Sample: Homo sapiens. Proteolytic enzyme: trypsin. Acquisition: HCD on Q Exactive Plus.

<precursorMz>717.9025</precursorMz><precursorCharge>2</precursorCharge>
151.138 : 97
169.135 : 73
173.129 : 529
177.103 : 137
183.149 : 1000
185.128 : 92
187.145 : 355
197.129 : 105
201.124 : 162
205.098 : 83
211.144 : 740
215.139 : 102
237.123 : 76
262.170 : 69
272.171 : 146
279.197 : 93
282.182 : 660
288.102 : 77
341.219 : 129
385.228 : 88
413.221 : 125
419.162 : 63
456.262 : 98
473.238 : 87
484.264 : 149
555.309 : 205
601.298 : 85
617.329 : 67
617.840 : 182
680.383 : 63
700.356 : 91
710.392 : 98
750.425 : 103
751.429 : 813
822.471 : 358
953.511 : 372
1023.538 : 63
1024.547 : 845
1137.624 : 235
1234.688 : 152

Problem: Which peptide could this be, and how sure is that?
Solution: SIPLAMAPVFEQK[+4.0251]
Confidence: very strong, 99%
Next best: none

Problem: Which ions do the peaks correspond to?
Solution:
- 151.138: y(1)
- 279.197: y(2)
- 555.309: y(4)
- 751.429: y(6)
- 822.471: y(7)
- 953.511: y(8)
- 1024.547: y(9)
- 1137.624: y(10)
- 1234.688: y(11)
- 617.840: y(11) 2+
- 201.124: b(2)
- 262.170: y(2)-NH3
- 173.129: a(2)
- 169.135: internal PV-CO
- 183.149: internal IP-CO
- 185.128: internal LA
- 197.129: internal PV
- 211.144: internal IP
- 282.182: internal PLA
- 413.221: internal PLAM
- 473.238: internal PVFE
- 484.264: internal PLAMA
- 601.298: internal PVFEQ

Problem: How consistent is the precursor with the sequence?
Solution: Referenced to the computed m/z of 717.9018, the error is +1.0 ppm.